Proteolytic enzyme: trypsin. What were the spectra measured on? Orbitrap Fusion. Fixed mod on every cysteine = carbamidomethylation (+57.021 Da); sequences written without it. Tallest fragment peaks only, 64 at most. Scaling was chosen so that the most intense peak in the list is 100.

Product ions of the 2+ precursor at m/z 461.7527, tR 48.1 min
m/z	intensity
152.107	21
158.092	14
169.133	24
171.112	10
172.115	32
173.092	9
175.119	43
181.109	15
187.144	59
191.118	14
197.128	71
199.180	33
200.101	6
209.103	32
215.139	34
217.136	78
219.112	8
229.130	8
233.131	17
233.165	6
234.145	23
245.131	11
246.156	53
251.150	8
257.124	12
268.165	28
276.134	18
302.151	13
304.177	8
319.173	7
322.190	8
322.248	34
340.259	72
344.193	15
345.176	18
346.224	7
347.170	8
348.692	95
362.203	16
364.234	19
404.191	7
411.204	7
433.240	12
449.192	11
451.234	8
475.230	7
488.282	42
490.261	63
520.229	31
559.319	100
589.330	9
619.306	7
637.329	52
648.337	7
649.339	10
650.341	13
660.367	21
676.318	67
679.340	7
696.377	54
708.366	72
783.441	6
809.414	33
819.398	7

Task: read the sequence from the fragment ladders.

The precursor appears at m/z 461.7527 with charge 2+; its neutral mass is 921.491 Da.

y ions read from the C-terminal end; the starting point is water plus a proton (19.018):
y2 234.145: +215.127 = a gap, perhaps K + S
y3 362.203: +128.058 = Q
y ion 637.329: +275.126 = a gap, perhaps F + Q, or K + M(+15.99)
y ion 708.366: +71.037 = A
y ion 809.414: +101.048 = T
Going from the last y ion to the whole peptide (MH+): 113.08 = L/I

b ladder from the N-terminus, baseline proton = 1.007:
b2 215.139: +214.132 = a gap, perhaps L/I + T
b4 433.240: +218.101 = a gap, perhaps A + F
b5 490.261: +57.021 = G

Given the precursor mass, the b ion at 433.240 and the y ion at 637.329 break bonds that are 147.06 apart: F
Given the precursor mass, the b ion at 490.261 and the y ion at 362.203 break bonds that are 71.04 apart: A

That gives LTAFGAQ[215.127]; these steps do not settle the rest. Any L could be I.

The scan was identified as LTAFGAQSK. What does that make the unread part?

SK weighs 215.127, for the gap of 215.127.
Whole peptide: calculated 921.492 Da, measured 921.491.

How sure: 99%
Assignments: 708.366 (y7); 197.128 (b2-H2O); 490.261 (b5); 187.144 (a2); 637.329 (y6); 215.139 (b2); 809.414 (y8); 268.165 (b3-H2O); 234.145 (y2); 345.176 (y3-NH3); 276.134 (AFG internal); 362.203 (y3); 344.193 (y3-H2O); 433.240 (b4); 257.124 (GAQ internal); 347.170 (AFGA internal); 404.191 (FGAQ internal)